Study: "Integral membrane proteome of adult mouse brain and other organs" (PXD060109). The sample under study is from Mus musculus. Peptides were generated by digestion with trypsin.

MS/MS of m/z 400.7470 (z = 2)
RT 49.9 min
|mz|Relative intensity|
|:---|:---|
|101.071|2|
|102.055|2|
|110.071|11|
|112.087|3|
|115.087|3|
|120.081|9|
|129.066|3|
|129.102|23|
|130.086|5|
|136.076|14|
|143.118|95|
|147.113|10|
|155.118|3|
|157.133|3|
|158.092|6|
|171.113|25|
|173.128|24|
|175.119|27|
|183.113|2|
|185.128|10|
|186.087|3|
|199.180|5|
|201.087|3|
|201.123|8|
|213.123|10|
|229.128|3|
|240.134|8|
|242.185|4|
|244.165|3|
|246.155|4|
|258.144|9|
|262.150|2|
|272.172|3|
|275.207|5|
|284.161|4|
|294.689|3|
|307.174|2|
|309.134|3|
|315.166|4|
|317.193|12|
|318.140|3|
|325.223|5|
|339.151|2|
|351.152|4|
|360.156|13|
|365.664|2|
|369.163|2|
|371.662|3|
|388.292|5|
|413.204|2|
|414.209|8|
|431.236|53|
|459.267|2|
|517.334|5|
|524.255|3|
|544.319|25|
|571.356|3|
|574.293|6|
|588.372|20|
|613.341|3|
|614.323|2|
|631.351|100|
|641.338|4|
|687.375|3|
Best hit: [Formyl]-AIAEIKK (35%)
Neutral mass: 799.479 Da
Identified fragments: y1-H2O = 129.10; y5 = 588.37; b2 = 213.12; a2 = 185.13; y1 = 147.11; y3 = 388.29; y2 = 275.21; y1-NH3 = 130.09; y4 = 517.33; b3 = 284.16; y5 2+ = 294.69; imm. E = 102.06; b4 = 413.20